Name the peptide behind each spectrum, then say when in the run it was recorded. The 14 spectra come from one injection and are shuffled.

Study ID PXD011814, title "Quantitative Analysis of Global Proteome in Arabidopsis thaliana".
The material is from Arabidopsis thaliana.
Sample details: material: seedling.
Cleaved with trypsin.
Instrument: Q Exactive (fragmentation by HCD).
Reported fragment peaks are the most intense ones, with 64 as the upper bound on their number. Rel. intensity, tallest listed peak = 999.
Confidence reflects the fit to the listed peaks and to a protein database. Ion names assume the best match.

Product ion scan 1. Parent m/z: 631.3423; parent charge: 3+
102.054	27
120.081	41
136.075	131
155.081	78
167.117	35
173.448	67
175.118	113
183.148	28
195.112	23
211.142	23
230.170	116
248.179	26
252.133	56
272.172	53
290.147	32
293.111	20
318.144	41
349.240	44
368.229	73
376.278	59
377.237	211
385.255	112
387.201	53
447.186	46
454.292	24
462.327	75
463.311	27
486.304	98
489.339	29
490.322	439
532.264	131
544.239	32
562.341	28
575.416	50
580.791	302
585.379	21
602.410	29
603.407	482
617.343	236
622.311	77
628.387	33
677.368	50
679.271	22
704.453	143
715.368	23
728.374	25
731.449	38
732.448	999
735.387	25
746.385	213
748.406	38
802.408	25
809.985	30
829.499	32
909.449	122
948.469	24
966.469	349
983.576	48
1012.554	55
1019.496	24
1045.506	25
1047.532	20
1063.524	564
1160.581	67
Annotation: immonium E = 102.054 | immonium F = 120.081 | immonium Y = 136.075 | internal PG = 155.081 | internal PP-CO = 167.117 | y1 = 175.118 | internal PI-CO = 183.148 | internal PP = 195.112 | internal PI = 211.142 | cleaved tag = 230.170 | internal PPG = 252.133 | internal YE = 293.111 | internal PGY = 318.144 | a1 = 349.240 | y3-NH3 = 368.229 | b1 = 377.237 | y3 = 385.255 | internal PGYE = 447.186 | a2 = 462.327 | y4 = 486.304 | b2 = 490.322 | y9²⁺ = 532.264 | internal PPGYE = 544.239 | a3 = 575.416 | y10²⁺ = 580.791 | b3 = 603.407 | y5 = 617.343 | internal PGYEMT = 679.271 | a4 = 704.453 | y6-H2O = 728.374 | b4 = 732.448 | y6 = 746.385 | b5 = 829.499 | y7 = 909.449 | y8 = 966.469 | b7 = 983.576 | y9-H2O = 1045.506 | y9 = 1063.524 | y10 = 1160.581
Best hit: (+229.16)-FILEPPGYEMTPIR
ID confidence: 99%
Other candidates: none
Eluted at 33.5 min

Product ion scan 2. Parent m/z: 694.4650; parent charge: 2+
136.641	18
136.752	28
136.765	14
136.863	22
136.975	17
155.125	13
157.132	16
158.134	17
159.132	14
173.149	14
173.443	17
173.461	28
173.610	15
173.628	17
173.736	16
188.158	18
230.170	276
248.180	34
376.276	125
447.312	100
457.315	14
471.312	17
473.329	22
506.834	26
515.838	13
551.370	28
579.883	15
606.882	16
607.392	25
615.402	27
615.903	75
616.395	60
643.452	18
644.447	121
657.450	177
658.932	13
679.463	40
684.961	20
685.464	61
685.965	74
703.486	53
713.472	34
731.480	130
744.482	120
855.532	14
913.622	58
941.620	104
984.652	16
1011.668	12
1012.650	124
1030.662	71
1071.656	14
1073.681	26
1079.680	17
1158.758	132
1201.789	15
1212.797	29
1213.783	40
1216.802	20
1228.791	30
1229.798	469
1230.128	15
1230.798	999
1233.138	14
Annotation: cleaved tag = 230.170 | y1 = 376.276 | y2 = 447.312 | b5²⁺ = 471.312 | b6²⁺ = 506.834 | y6²⁺ = 551.370 | b2 = 644.447 | y4 = 657.450 | precursor-H2O²⁺ = 685.464 | precursor-H2O²⁺ M+1 = 685.965 | a3 = 703.486 | b3-H2O = 713.472 | b3 = 731.480 | y5 = 744.482 | a5 = 913.622 | b5 = 941.620 | a6 = 984.652 | b6 = 1012.650
Best hit: (+229.16)-GK(+229.16)SPIAK(+229.16)
ID confidence: 95%
Other candidates: none
Eluted at 15.6 min

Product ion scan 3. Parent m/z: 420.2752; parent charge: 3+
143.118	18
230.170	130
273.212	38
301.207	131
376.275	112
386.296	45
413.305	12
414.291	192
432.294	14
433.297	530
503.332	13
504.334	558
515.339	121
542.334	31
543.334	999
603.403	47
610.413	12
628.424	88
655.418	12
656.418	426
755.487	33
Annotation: cleaved tag = 230.170 | a1 = 273.212 | b1 = 301.207 | y1 = 376.275 | a2 = 386.296 | b2 = 414.291 | y2 = 433.297 | y3 = 504.334 | a3 = 515.339 | b3 = 543.334 | y4 = 603.403 | a4 = 628.424 | b4 = 656.418 | b5 = 755.487
Best hit: (+229.16)-AIELVAGK(+229.16)
ID confidence: 99%
Other candidates: none
Eluted at 25.1 min

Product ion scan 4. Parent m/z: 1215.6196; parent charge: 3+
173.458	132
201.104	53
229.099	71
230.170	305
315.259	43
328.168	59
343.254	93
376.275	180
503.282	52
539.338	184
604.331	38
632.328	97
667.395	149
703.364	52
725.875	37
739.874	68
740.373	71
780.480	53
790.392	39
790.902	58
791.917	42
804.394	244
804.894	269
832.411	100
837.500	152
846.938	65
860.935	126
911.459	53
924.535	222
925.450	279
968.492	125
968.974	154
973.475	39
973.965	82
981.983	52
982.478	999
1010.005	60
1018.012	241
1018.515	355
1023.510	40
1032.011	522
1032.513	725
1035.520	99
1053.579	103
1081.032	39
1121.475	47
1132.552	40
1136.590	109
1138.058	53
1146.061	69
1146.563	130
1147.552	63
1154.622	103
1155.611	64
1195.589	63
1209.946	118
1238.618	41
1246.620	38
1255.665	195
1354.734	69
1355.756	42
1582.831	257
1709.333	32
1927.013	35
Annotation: internal PM-CO = 201.104 | internal PM = 229.099 | cleaved tag = 230.170 | a1 = 315.259 | internal VPM = 328.168 | b1 = 343.254 | y1 = 376.275 | b2 = 503.282 | y2 = 539.338 | a3 = 604.331 | b3 = 632.328 | y3 = 667.395 | b4 = 703.364 | b8²⁺ = 739.874 | b8²⁺ M+1 = 740.373 | y4 = 780.480 | y12²⁺ = 791.917 | b9²⁺ = 804.394 | b9²⁺ M+1 = 804.894 | b5 = 832.411 | y5 = 837.500 | b10²⁺ = 860.935 | y6 = 924.535 | b11²⁺ = 925.450 | b12-H2O²⁺ = 973.475 | b12-NH3²⁺ = 973.965 | b12²⁺ = 982.478 | b13-NH3²⁺ = 1023.510 | b13²⁺ = 1032.011 | b13²⁺ M+1 = 1032.513 | y7 = 1053.579 | b7 = 1121.475 | b15²⁺ = 1146.061 | b15²⁺ M+1 = 1146.563 | y8 = 1154.622 | b16²⁺ = 1195.589 | precursor-NH3³⁺ = 1209.946 | y9 = 1255.665 | y10 = 1354.734 | y12 = 1582.831
Best hit: (+229.16)-LC(+57.02)EAEC(+57.02)EK(+229.16)ELENVPMVTTESGLQYK(+229.16)
ID confidence: 99%
Other candidates: none
Eluted at 30.2 min

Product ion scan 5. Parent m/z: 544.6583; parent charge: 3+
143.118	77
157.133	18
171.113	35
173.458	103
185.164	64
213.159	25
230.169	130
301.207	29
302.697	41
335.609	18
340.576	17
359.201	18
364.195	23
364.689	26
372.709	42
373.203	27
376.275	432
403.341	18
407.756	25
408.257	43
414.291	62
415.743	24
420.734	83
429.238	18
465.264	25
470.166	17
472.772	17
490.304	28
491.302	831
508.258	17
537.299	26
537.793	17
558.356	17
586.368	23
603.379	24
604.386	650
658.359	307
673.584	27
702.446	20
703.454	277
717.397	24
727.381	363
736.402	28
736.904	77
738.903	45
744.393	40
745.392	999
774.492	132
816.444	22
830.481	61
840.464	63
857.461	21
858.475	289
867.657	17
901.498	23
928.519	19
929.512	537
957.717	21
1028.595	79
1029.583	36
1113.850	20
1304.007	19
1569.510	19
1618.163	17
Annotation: internal AV-CO = 143.118 | internal AV = 171.113 | internal VL-CO = 185.164 | internal VL = 213.159 | cleaved tag = 230.169 | b1 = 301.207 | y3²⁺ = 302.697 | y1 = 376.275 | b2 = 414.291 | y2 = 491.302 | y3 = 604.386 | b4 = 658.359 | y4 = 703.454 | a5 = 717.397 | b5-H2O = 727.381 | b5 = 745.392 | y5 = 774.492 | a6 = 830.481 | b6-H2O = 840.464 | b6 = 858.475 | b7 = 929.512
Best hit: (+229.16)-ALEDSIAVLDK(+229.16)
ID confidence: 99%
Other candidates: none
Eluted at 31.4 min

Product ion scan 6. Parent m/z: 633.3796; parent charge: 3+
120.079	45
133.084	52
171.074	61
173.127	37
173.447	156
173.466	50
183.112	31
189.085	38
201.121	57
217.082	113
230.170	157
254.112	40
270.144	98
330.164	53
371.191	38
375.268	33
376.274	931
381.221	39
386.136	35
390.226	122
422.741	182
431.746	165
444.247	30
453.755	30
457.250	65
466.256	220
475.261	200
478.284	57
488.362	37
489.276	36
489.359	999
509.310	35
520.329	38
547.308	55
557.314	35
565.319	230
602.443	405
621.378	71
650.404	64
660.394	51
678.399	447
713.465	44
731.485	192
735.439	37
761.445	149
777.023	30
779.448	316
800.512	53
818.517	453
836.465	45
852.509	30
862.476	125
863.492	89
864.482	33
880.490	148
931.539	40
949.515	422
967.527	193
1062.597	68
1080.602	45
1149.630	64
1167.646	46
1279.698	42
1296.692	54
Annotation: immonium F = 120.079 | internal TS-H2O = 171.074 | internal SL-CO = 173.127 | internal SL-H2O = 183.112 | internal TS = 189.085 | internal SL = 201.121 | internal SE = 217.082 | cleaved tag = 230.170 | internal LSE = 330.164 | y1 = 376.274 | b2 = 478.284 | y2 = 489.359 | b3-H2O = 547.308 | b3 = 565.319 | y3 = 602.443 | a4 = 650.404 | b4-H2O = 660.394 | b4 = 678.399 | y4-H2O = 713.465 | y4 = 731.485 | y12²⁺ = 761.445 | b5 = 779.448 | y5-H2O = 800.512 | y5 = 818.517 | b6-H2O = 862.476 | b6 = 880.490 | b7-H2O = 949.515 | b7 = 967.527 | b8-H2O = 1062.597 | b8 = 1080.602 | b9-H2O = 1149.630 | b9 = 1167.646 | b10 = 1296.692
Best hit: (+229.16)-FTSLTTSLSELLK(+229.16)
ID confidence: 99%
Other candidates: none
Eluted at 36.8 min

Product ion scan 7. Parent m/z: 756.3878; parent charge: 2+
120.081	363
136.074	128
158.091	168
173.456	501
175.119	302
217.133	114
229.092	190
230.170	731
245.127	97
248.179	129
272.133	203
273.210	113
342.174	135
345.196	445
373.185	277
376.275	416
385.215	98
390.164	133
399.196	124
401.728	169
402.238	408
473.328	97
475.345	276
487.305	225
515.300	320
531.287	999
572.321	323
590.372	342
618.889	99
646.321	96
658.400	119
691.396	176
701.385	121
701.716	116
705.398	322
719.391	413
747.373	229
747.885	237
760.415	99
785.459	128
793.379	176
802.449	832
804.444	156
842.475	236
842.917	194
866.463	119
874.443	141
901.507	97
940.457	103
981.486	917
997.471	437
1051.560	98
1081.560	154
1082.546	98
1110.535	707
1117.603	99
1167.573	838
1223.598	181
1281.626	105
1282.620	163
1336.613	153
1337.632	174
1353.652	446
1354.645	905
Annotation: immonium F = 120.081 | y1-NH3 = 158.091 | y1 = 175.119 | cleaved tag = 230.170 | y3-NH3 = 272.133 | b1 = 345.196 | y4-NH3 = 385.215 | a3 = 487.305 | b3 = 515.300 | y5 = 531.287 | b4 = 572.321 | y6 = 646.321 | a5 = 691.396 | b5-H2O = 701.385 | b5 = 719.391 | precursor-H2O²⁺ = 747.373 | precursor-NH3²⁺ = 747.885 | y7 = 793.379 | b6 = 866.463 | y8 = 940.457 | b7 = 981.486 | y9 = 997.471 | b8 = 1110.535 | y11 = 1167.573 | b9 = 1223.598 | b11 = 1337.632
Best hit: (+229.16)-DGLGFFDELGGR
ID confidence: 99%
Other candidates: none
Eluted at 33.2 min

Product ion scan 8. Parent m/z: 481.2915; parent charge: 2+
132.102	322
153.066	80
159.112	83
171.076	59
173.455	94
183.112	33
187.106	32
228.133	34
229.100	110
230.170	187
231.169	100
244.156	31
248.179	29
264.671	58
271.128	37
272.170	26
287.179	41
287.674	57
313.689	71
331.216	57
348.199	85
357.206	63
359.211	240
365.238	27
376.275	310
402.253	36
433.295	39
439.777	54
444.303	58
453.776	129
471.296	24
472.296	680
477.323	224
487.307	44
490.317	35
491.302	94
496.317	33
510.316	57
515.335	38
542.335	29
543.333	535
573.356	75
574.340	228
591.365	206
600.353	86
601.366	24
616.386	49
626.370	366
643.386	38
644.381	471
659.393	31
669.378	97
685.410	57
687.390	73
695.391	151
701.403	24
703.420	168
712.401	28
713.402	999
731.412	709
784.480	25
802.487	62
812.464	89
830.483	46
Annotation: y1 = 132.102 | internal SV-CO = 159.112 | internal SV = 187.106 | cleaved tag = 230.170 | y2 = 231.169 | a1 = 331.216 | b1 = 359.211 | a2 = 444.303 | b2 = 472.296 | a3 = 515.335 | b3 = 543.333 | a4 = 616.386 | b4-H2O = 626.370 | b4 = 644.381 | a5 = 703.420 | b5-H2O = 713.402 | b5 = 731.412 | a6 = 802.487 | b6-H2O = 812.464 | b6 = 830.483
Best hit: (+229.16)-ELATSVI
ID confidence: 99%
Other candidates: none
Eluted at 28.5 min

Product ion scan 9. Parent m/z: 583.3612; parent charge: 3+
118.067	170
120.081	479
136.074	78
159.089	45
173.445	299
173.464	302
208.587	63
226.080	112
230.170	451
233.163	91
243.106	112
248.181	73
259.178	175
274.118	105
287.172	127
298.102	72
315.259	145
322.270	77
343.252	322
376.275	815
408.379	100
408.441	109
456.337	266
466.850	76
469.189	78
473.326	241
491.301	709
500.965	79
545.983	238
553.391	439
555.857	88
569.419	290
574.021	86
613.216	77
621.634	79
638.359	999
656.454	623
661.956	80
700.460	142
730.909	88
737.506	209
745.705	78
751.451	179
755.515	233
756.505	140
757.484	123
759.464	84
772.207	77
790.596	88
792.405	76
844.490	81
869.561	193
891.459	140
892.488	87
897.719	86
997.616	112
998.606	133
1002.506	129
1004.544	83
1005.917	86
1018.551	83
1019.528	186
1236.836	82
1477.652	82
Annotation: immonium F = 120.081 | cleaved tag = 230.170 | internal NQ = 243.106 | a1 = 315.259 | b1 = 343.252 | y1 = 376.275 | b2 = 456.337 | y2 = 491.301 | b3 = 569.419 | y3 = 638.359 | b4 = 656.454 | b5-H2O = 737.506 | y4 = 751.451 | b5 = 755.515 | b6 = 869.561 | b7 = 997.616
Best hit: (+229.16)-IIISVNQLFDK(+229.16)
ID confidence: 99%
Other candidates: none
Eluted at 35.2 min

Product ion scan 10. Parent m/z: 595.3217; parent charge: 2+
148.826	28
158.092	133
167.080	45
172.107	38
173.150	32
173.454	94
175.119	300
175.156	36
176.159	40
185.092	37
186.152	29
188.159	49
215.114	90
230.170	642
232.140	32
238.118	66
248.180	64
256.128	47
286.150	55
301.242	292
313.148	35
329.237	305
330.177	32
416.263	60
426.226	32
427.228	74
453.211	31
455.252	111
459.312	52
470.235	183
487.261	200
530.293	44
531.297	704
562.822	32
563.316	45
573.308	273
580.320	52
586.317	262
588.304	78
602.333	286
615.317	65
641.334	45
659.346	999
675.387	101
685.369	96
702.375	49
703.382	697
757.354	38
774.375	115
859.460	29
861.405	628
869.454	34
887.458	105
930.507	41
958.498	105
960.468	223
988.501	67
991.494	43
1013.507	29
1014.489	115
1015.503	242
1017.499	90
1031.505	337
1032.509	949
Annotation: y1-NH3 = 158.092 | internal PS-H2O = 167.080 | y1 = 175.119 | internal PS = 185.092 | y2-NH3 = 215.114 | cleaved tag = 230.170 | y2 = 232.140 | internal PSA-H2O = 238.118 | internal PSA = 256.128 | y3-NH3 = 286.150 | a1 = 301.242 | internal PSAG = 313.148 | b1 = 329.237 | y7²⁺ = 330.177 | y5-NH3 = 470.235 | y5 = 487.261 | b3 = 531.297 | precursor-H2O²⁺ = 586.317 | y6 = 588.304 | b4 = 602.333 | y7-H2O = 641.334 | y7 = 659.346 | a5 = 675.387 | b5-H2O = 685.369 | b5 = 703.382 | y8 = 774.375 | y9 = 861.405 | b7-H2O = 869.454 | b7 = 887.458 | a8 = 930.507 | b8 = 958.498
Best hit: (+229.16)-VSDATPSAGR
ID confidence: 99%
Other candidates: none
Eluted at 12.8 min

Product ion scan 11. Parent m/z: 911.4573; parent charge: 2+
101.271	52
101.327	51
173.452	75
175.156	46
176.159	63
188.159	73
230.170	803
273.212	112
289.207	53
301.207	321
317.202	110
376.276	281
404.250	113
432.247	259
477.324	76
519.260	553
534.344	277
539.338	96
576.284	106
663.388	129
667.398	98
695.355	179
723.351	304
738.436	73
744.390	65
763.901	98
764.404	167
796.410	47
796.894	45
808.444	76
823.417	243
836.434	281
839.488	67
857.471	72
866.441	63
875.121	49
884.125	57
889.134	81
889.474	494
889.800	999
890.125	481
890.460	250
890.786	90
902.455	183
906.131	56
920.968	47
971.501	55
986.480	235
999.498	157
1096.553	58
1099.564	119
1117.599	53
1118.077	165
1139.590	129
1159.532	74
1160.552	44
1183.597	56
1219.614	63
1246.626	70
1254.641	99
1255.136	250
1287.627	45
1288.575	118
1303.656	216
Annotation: cleaved tag = 230.170 | a1 = 289.207 | b1 = 317.202 | y1 = 376.276 | y2 = 477.324 | b3 = 519.260 | y3 = 534.344 | b4 = 576.284 | y4 = 663.388 | a5 = 695.355 | b5 = 723.351 | a6 = 808.444 | y5 = 823.417 | b6 = 836.434 | precursor-H2O²⁺ = 902.455 | a7 = 971.501 | y6 = 986.480 | b7 = 999.498 | y7 = 1099.564 | b8 = 1159.532 | y8 = 1246.626 | b9 = 1288.575 | y9 = 1303.656
Best hit: (+229.16)-SSDGFLYC(+57.02)EGTK(+229.16)
ID confidence: 99%
Other candidates: none
Likely interfering peptide: (+229.16)-AMPNTLM(+15.99)FRPADGNETAGAYK(+229.16), 3+, precursor 910.47. Ions: b2 = 432.247 | y2 = 539.338 | y4 = 667.398 | y5 = 738.436 | b5 = 744.390 | y6 = 839.488 | b6 = 857.471 | y9 = 1139.590
Eluted at 24.2 min

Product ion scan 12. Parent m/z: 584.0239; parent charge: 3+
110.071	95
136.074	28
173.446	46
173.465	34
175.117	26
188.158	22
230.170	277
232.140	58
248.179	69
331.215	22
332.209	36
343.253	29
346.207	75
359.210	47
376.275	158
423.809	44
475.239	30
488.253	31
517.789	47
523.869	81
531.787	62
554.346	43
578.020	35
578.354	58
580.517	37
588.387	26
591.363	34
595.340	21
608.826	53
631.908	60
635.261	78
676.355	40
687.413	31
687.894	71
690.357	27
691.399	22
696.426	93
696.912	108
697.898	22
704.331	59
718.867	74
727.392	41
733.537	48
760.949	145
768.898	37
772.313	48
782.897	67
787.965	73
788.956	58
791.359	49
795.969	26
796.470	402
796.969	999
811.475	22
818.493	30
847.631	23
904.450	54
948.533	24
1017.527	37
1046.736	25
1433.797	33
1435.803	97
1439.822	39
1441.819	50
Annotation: cleaved tag = 230.170 | a1 = 331.215 | b1 = 359.210 | y1 = 376.275 | y3²⁺ = 423.809 | b2 = 488.253 | y5²⁺ = 523.869 | precursor-H2O³⁺ = 578.020 | precursor-NH3³⁺ = 578.354 | y6²⁺ = 588.387 | y7²⁺ = 631.908 | y8-H2O²⁺ = 687.413 | b8²⁺ = 687.894 | y8²⁺ = 696.426 | b4 = 704.331 | y2 = 733.537 | b5 = 791.359 | b6 = 904.450 | b7 = 1017.527 | y5 = 1046.736
Best hit: (+229.16)-EESESLLK(+229.16)K(+229.16)
ID confidence: 99%
Other candidates: none
Eluted at 20.5 min

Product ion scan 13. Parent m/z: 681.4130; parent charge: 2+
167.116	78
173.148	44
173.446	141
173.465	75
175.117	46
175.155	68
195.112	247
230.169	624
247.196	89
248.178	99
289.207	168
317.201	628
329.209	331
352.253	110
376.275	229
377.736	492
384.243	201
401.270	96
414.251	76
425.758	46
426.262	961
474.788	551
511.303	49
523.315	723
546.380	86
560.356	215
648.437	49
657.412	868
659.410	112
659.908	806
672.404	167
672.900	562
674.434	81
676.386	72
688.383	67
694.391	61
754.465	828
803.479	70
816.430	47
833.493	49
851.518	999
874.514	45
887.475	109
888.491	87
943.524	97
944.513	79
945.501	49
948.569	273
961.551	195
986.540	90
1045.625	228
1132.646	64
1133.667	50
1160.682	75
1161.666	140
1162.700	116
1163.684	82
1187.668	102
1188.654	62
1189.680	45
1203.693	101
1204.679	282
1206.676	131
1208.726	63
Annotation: internal PP-CO = 167.116 | internal PP = 195.112 | cleaved tag = 230.169 | a1 = 289.207 | b1 = 317.201 | y4²⁺ = 329.209 | y1 = 376.275 | y5²⁺ = 377.736 | b2 = 414.251 | y6²⁺ = 426.262 | y7²⁺ = 474.788 | b3 = 511.303 | y8²⁺ = 523.315 | y3 = 560.356 | y4 = 657.412 | precursor-H2O²⁺ = 672.404 | precursor-NH3²⁺ = 672.900 | y5 = 754.465 | y6 = 851.518 | y7 = 948.569 | b8 = 986.540 | y8 = 1045.625
Best hit: (+229.16)-SPPPPPPSK(+229.16)
ID confidence: 99%
Other candidates: none
Eluted at 15.0 min

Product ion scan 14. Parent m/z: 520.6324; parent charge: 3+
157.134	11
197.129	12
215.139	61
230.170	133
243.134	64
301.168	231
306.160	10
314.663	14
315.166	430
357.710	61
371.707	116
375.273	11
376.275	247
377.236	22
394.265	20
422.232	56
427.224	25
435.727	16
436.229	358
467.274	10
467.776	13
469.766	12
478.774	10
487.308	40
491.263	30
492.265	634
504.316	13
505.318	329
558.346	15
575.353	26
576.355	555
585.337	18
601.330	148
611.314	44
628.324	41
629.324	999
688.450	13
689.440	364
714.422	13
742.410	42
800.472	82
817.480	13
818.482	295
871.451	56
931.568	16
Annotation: internal IE-CO = 215.139 | cleaved tag = 230.170 | internal IE = 243.134 | b3-H2O²⁺ = 306.160 | b3²⁺ = 315.166 | b4²⁺ = 371.707 | y1 = 376.275 | b1 = 377.236 | b5-H2O²⁺ = 427.224 | b5²⁺ = 436.229 | y2-H2O = 487.308 | b2 = 492.265 | y2 = 505.318 | y3-H2O = 558.346 | y3 = 576.355 | a3 = 601.330 | b3-H2O = 611.314 | b3 = 629.324 | y4 = 689.440 | b4 = 742.410 | y5-H2O = 800.472 | y5 = 818.482 | b5 = 871.451 | y6 = 931.568
Best hit: (+229.16)-FDHIELAEK(+229.16)
ID confidence: 99%
Other candidates: none
Eluted at 23.9 min